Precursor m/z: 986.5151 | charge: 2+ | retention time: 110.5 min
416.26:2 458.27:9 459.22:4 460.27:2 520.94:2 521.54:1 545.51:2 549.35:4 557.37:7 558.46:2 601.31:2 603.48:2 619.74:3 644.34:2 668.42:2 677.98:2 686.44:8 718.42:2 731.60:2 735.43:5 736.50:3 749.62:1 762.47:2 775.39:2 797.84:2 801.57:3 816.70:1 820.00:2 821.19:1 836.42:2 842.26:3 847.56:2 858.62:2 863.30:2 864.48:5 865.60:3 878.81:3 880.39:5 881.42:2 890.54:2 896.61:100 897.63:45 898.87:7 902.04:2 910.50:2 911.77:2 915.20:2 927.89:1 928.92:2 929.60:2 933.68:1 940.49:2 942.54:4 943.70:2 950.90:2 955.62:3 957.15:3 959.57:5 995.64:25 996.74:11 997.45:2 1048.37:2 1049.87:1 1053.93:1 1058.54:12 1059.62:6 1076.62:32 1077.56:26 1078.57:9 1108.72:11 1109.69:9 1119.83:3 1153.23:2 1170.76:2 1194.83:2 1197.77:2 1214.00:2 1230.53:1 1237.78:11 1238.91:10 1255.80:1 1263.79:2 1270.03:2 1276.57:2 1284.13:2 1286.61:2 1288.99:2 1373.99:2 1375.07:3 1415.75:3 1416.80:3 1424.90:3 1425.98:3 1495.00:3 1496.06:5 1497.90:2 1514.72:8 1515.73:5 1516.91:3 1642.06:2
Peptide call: DSGAFAWEIVPIEVPVSR, probability 99%
Molecular formula: C91H138N22O27
Calculated mass: 1971.0102 Da
Error: +2.8 ppm
Cleavages seen: 10 of 17
From protein: Uncharacterized protein (LOC123101313, A0A3B6KFG9)
Stretches of unproven order: D1-A4, P11-I12, P15-R18
Labelled peaks: 896.61 [y8]; 897.63 [y8 13C]; 1076.62 [b10]; 1077.56 [b10 13C]; 995.64 [y9]; 1058.54 [b10-18]; 1237.78 [y11]; 1108.72 [y10]; 996.74 [y9 13C]; 1238.91 [y11 13C]; 1109.69 [y10 13C]; 458.27 [y4]; 686.44 [y6]; 1514.72 [b14]; 557.37 [y5]; 1059.62 [b10-18 13C]; 1515.73 [b14 13C]; 735.43 [b7]; 959.57 [b9-18]; 864.48 [b8]; 549.35 [b6]; 1415.75 [b13]; 865.60 [b8 13C]; 1495.00 [y13]; 1416.80 [b13 13C]; 1286.61 [b12]; 1642.06 [y14]; 558.46 [y5 13C]

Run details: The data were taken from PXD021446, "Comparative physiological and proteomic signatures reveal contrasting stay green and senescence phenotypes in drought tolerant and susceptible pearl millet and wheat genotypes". Species listed for the study: Triticum aestivum and [Pennisetum] glaucum subsp. monodii. Comparative physiological and proteomic study of drought stress responses in drought-tolerant and susceptible genotypes of pearl millet (843-22B, ICTP8203) and wheat (White Fife, TRI 5630). Roots, leaves and seeds were collected from well-watered control and drought-stressed plants with four biological replicates per condition to define stay-green and senescence proteome signatures. Digested with trypsin. Instrument = LTQ Orbitrap Elite; fragmentation = CID. Expect fragment mass errors of up to 0.5 m/z.